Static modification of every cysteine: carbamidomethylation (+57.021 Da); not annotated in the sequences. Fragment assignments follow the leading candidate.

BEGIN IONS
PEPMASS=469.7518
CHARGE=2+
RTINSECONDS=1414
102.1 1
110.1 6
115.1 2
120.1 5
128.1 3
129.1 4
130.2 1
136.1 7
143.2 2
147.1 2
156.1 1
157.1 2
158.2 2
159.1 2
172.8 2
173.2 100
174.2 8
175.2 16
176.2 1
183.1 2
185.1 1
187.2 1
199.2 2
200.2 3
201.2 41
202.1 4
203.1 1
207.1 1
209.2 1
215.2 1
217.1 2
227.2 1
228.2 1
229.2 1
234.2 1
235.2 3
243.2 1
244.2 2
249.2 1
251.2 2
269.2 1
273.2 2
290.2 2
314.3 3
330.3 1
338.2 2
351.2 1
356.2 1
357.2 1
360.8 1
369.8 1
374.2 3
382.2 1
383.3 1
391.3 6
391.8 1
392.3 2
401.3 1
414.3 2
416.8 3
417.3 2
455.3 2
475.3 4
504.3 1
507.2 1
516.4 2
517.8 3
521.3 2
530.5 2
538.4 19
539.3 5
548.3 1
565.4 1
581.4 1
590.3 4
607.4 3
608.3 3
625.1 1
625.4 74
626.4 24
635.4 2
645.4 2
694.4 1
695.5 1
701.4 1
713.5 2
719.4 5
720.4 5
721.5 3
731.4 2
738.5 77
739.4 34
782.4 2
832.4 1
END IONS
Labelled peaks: 175.2 -> y1, 391.3 -> y3, 538.4 -> y4, 625.4 -> y5, 738.5 -> y6, 201.2 -> b2, 314.3 -> b3, 273.2 -> y2-NH3, 374.2 -> y3-NH3, 607.4 -> y5-H2O, 173.2 -> a2, 120.1 -> F immonium, 539.3 -> y4 M+1, 626.4 -> y5 M+1, 739.4 -> y6 M+1
Assignment: SIISFTDR (99%)
PTMs: none | Theoretical neutral mass: 937.4869 Da | Error: +2.3 ppm | Bonds covered: 5 of 7 | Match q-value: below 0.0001 | Species: Nitrosopumilus maritimus | Order not shown by the fragments: S1-I2, T6-D7

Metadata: This sample is of Nitrosopumilus maritimus SCM1 origin. The sample: strain: SCM1; material: whole cells; medium: trace metal clean medium with 1 mM ammonia. The protease here was trypsin. These spectra were measured on Orbitrap Fusion. Fragments were measured at unit resolution, so match them within 0.5 m/z.